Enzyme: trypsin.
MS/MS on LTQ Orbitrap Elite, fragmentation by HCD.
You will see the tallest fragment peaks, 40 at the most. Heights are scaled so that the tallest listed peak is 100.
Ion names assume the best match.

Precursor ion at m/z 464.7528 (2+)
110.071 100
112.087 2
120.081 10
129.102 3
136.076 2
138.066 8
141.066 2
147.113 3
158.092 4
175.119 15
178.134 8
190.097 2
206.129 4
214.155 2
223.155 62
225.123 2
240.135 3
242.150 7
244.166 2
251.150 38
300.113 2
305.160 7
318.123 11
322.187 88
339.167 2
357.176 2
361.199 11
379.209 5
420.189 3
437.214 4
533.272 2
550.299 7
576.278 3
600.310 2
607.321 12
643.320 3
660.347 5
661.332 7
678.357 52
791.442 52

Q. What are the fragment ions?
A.
  110.071 Imm-H
  112.087 Imm-R-NH3
  120.081 Imm-F
  158.092 y1-NH3
  175.119 y1
  214.155 internal LQ-CO
  223.155 a2
  242.150 internal LQ
  251.150 b2
  305.160 y2-NH3
  322.187 y2
  357.176 internal QLD
  361.199 b3-H2O
  379.209 b3
  420.189 y3-NH3
  437.214 y3
  533.272 y4-NH3
  550.299 y4
  607.321 b5
  660.347 y5-H2O
  661.332 y5-NH3
  678.357 y5
  791.442 y6

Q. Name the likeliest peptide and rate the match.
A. HLQLDFR - 0.99